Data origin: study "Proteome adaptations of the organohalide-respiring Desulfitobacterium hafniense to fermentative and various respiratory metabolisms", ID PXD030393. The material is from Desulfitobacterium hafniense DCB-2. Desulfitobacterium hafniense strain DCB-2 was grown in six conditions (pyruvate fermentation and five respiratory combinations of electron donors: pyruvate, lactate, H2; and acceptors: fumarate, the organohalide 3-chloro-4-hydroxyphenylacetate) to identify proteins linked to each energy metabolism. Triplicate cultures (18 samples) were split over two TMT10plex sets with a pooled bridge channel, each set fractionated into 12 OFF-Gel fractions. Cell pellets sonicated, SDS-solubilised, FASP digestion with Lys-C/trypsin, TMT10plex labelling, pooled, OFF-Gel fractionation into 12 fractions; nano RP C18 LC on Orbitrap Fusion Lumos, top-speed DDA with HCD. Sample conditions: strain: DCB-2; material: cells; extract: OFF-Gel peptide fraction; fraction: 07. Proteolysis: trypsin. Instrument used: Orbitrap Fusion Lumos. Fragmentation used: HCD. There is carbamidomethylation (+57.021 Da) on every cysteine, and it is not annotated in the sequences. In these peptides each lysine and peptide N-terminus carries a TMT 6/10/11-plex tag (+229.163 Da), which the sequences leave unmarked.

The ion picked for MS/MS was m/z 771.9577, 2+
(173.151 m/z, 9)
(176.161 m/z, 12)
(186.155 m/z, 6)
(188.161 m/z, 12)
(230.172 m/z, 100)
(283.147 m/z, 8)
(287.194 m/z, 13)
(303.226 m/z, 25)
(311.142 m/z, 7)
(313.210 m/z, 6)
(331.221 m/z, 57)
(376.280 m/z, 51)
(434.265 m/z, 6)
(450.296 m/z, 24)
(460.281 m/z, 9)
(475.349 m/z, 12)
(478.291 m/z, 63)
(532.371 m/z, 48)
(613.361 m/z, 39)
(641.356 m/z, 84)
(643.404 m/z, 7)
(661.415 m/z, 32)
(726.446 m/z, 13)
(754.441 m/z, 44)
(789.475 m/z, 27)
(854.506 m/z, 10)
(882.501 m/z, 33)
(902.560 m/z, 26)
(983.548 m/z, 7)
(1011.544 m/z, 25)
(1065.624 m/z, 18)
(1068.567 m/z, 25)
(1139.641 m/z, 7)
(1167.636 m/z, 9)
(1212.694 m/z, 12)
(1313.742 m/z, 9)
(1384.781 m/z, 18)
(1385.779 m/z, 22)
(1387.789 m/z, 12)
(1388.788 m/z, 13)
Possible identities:
1. TFYLQEGVK (confidence 99%)
Mods: only the fixed ones; Elemental formula: C67[13C]8H117N13[15N]2O19; Theoretical neutral mass: 1541.8859 Da; Explained intensity: 86%; Bond coverage: 8 of 8; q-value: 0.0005; Precursor neutral mass: 1541.901 Da; Termini: one end was not made by the enzyme; Order not shown by the fragments: none
Explained peaks:
376.280	y1
475.349	y2
532.371	y3
661.415	y4
789.475	y5
902.560	y6
1065.624	y7
1212.694	y8
331.221	b1
478.291	b2
641.356	b3
754.441	b4
882.501	b5
1011.544	b6
1068.567	b7
1167.636	b8
643.404	y4-H2O
460.281	b2-H2O
303.226	a1
450.296	a2
613.361	a3
726.446	a4
854.506	a5
983.548	a6
1139.641	a8
283.147	int FY-CO
311.142	int FY
230.172	tag ion